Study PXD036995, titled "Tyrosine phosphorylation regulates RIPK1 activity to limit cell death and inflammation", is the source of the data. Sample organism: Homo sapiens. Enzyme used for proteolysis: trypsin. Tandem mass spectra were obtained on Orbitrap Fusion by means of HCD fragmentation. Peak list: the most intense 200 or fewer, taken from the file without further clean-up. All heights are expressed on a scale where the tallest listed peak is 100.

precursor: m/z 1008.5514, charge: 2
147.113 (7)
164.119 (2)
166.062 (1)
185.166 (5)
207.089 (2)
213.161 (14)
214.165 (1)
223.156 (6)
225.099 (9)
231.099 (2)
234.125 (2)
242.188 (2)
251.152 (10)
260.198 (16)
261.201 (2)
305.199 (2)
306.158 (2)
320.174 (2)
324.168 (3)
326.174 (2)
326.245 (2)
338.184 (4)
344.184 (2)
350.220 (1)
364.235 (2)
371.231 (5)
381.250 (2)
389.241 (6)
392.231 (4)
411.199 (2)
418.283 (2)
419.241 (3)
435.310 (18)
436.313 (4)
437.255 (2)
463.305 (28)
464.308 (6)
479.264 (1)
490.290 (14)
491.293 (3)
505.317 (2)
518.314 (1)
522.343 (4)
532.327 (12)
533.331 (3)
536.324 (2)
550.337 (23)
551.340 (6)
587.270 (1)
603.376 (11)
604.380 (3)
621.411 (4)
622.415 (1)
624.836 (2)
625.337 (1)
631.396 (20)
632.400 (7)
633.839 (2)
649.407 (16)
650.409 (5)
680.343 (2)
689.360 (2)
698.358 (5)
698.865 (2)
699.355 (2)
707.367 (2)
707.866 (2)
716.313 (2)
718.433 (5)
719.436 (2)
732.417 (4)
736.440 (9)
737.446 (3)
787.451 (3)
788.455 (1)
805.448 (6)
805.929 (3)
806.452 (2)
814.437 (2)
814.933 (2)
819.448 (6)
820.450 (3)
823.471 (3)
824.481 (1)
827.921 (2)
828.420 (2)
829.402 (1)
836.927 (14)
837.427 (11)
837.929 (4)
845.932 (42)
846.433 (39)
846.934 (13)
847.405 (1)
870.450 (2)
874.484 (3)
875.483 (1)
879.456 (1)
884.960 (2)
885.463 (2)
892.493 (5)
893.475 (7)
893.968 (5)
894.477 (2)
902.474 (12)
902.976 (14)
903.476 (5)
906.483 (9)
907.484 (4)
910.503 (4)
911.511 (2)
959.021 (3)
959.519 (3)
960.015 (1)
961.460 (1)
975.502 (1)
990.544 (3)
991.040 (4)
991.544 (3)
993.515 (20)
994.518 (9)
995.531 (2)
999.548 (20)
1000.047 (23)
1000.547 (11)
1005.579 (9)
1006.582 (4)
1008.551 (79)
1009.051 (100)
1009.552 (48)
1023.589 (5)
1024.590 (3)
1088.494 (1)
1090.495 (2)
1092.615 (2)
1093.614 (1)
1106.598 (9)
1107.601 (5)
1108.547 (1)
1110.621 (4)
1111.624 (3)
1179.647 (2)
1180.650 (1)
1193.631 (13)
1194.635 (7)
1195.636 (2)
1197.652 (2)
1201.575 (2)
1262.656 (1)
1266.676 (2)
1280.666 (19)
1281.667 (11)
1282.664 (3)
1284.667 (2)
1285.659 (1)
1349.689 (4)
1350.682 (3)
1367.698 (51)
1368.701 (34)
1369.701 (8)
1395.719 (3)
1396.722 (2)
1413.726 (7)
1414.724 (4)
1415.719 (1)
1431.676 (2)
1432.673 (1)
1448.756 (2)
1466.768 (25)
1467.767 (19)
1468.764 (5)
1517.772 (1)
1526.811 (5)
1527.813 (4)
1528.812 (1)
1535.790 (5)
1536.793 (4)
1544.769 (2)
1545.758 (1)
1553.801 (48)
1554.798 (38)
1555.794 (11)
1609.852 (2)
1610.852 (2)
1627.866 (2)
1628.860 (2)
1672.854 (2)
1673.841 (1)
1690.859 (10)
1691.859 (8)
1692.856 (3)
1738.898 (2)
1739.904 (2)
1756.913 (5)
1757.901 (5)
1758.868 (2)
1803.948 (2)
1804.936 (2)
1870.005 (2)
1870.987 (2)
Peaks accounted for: 147.113 [y(1)] | 185.166 [a(2)] | 207.089 [int HS-H2O] | 213.161 [b(2)] | 214.165 [b(2) isotope] | 223.156 [int LH-CO] | 225.099 [int HS] | 231.099 [int TE] | 242.188 [y(2)-H2O] | 251.152 [int LH] | 260.198 [y(2)] | 261.201 [y(2) isotope] | 306.158 [int HSV-H2O] | 320.174 [int LHS-H2O] | 324.168 [int HSV] | 326.174 [int ELT-H2O] | 326.245 [b(3)] | 338.184 [int LHS] | 344.184 [int ELT] | 364.235 [int LLH] | 371.231 [y(3)-H2O] | 389.241 [y(3)] | 411.199 [int HSVS] | 435.310 [a(4)] | 436.313 [a(4) isotope] | 437.255 [int LHSV] | 463.305 [b(4)] | 464.308 [b(4) isotope] | 490.290 [y(4)] | 491.293 [y(4) isotope] | 522.343 [a(5)] | 532.327 [b(5)-H2O] | 533.331 [b(5)-H2O isotope] | 550.337 [b(5)] | 551.340 [b(5) isotope] | 603.376 [y(5)] | 604.380 [y(5) isotope] | 621.411 [a(6)] | 622.415 [a(6) isotope] | 631.396 [b(6)-H2O] | 632.400 [b(6)-H2O isotope] | 633.839 [b(13)-H2O++] | 649.407 [b(6)] | 650.409 [b(6) isotope] | 698.358 [b(14)-H2O++] | 698.865 [b(14)-H2O++ isotope] | 707.367 [b(14)++] | 707.866 [b(14)++ isotope] | 718.433 [b(7)-H2O] | 719.436 [b(7)-H2O isotope] | 732.417 [y(6)] | 736.440 [b(7)] | 737.446 [b(7) isotope] | 814.437 [b(16)++] | 814.933 [b(16)++ isotope] | 819.448 [y(7)] | 820.450 [y(7) isotope] | 823.471 [b(8)] | 824.481 [b(8) isotope] | 836.927 [y(16)-H2O++] | 837.427 [y(16)-H2O++ isotope] | 837.929 [y(16)-H2O++ 2nd isotope] | 845.932 [y(16)++] | 846.433 [y(16)++ isotope] | 846.934 [y(16)++ 2nd isotope] | 892.493 [b(9)-H2O] | 893.475 [y(17)-H2O++] | 902.474 [y(17)++] | 902.976 [y(17)++ isotope] | 903.476 [y(17)++ 2nd isotope] | 906.483 [y(8)] | 907.484 [y(8) isotope] | 910.503 [b(9)] | 911.511 [b(9) isotope] | 959.021 [y(18)++] | 959.519 [y(18)++ isotope] | 960.015 [y(18)++ 2nd isotope] | 975.502 [y(9)-H2O] | 993.515 [y(9)] | 994.518 [y(9) isotope] | 999.548 [parent-H2O++] | 1000.047 [parent-H2O++ isotope] | 1000.547 [parent-H2O++ 2nd isotope] | 1005.579 [b(10)-H2O] | 1006.582 [b(10)-H2O isotope] | 1008.551 [parent++] | 1009.051 [parent++ isotope] | 1009.552 [parent++ 2nd isotope] | 1023.589 [b(10)] | 1024.590 [b(10) isotope] | 1092.615 [b(11)-H2O] | 1093.614 [b(11)-H2O isotope] | 1106.598 [y(10)] | 1107.601 [y(10) isotope] | 1110.621 [b(11)] | 1111.624 [b(11) isotope] | 1179.647 [b(12)-H2O] | 1180.650 [b(12)-H2O isotope] | 1193.631 [y(11)] | 1194.635 [y(11) isotope] | 1195.636 [y(11) 2nd isotope] | 1197.652 [b(12)] | 1262.656 [y(12)-H2O] | 1266.676 [b(13)-H2O] | 1280.666 [y(12)] | 1281.667 [y(12) isotope] | 1282.664 [y(12) 2nd isotope] | 1349.689 [y(13)-H2O] | 1350.682 [y(13)-H2O isotope] | 1367.698 [y(13)] | 1368.701 [y(13) isotope] | 1369.701 [y(13) 2nd isotope] | 1395.719 [b(14)-H2O] | 1396.722 [b(14)-H2O isotope] | 1413.726 [b(14)] | 1414.724 [b(14) isotope] | 1415.719 [b(14) 2nd isotope] | 1448.756 [y(14)-H2O] | 1466.768 [y(14)] | 1467.767 [y(14) isotope] | 1468.764 [y(14) 2nd isotope] | 1526.811 [b(15)] | 1527.813 [b(15) isotope] | 1528.812 [b(15) 2nd isotope] | 1535.790 [y(15)-H2O] | 1536.793 [y(15)-H2O isotope] | 1553.801 [y(15)] | 1554.798 [y(15) isotope] | 1555.794 [y(15) 2nd isotope] | 1609.852 [b(16)-H2O] | 1610.852 [b(16)-H2O isotope] | 1627.866 [b(16)] | 1628.860 [b(16) isotope] | 1672.854 [y(16)-H2O] | 1690.859 [y(16)] | 1691.859 [y(16) isotope] | 1692.856 [y(16) 2nd isotope] | 1738.898 [b(17)-H2O] | 1739.904 [b(17)-H2O isotope] | 1756.913 [b(17)] | 1757.901 [b(17) isotope] | 1803.948 [y(17)] | 1804.936 [y(17) isotope] | 1870.005 [b(18)]
ID: VLLHSVSSSLSSSELTELK
Certainty: 99%
Competing matches: nothing close
PTMs: none
Monoisotopic mass: 2015.0787 Da
Error: +4.8 ppm
Intensity explained: 92%
Cleavages seen: 18 of 18
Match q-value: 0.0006
Organism: Homo sapiens
Precursor neutral mass: 2015.088 Da
Specificity: one end was not made by the enzyme